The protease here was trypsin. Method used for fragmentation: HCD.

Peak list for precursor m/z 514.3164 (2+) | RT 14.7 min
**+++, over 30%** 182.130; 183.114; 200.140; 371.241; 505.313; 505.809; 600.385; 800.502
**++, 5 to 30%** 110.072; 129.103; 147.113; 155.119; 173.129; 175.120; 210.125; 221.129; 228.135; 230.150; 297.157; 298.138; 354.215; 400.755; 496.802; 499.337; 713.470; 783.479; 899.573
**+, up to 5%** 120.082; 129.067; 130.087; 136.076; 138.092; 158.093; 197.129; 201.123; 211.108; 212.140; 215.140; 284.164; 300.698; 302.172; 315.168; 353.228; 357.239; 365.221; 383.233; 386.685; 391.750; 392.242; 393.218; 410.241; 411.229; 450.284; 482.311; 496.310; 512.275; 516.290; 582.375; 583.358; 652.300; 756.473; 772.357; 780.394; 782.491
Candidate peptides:
- QVSLTKPVR, 99%
Modifications: none | Theoretical neutral mass: 1026.6186 Da | Matched intensity: 81% | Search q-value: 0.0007 | Observed mass: 1026.618 Da | Order not shown by the fragments: P7-V8
Labelled peaks:
175.120	y1
371.241	y3
499.337	y4
600.385	y5
300.698	y5 2+
713.470	y6
357.239	y6 2+
800.502	y7
400.755	y7 2+
899.573	y8
450.284	y8 2+
228.135	b2
315.168	b3
158.093	y1-NH3
353.228	y3-H2O
354.215	y3-NH3
482.311	y4-NH3
582.375	y5-H2O
583.358	y5-NH3
782.491	y7-H2O
783.479	y7-NH3
391.750	y7-H2O 2+
392.242	y7-NH3 2+
210.125	b2-H2O
211.108	b2-NH3
297.157	b3-H2O
298.138	b3-NH3
410.241	b4-H2O
411.229	b4-NH3
512.275	b5-NH3
200.140	a2
505.313	precursor-H2O 2+
505.809	precursor-NH3 2+
173.129	internal SL-CO
183.114	internal SL-H2O
197.129	internal PV
201.123	internal SL
212.140	internal TK-H2O
215.140	internal LT
230.150	internal TK
284.164	internal SLT-H2O
302.172	internal SLT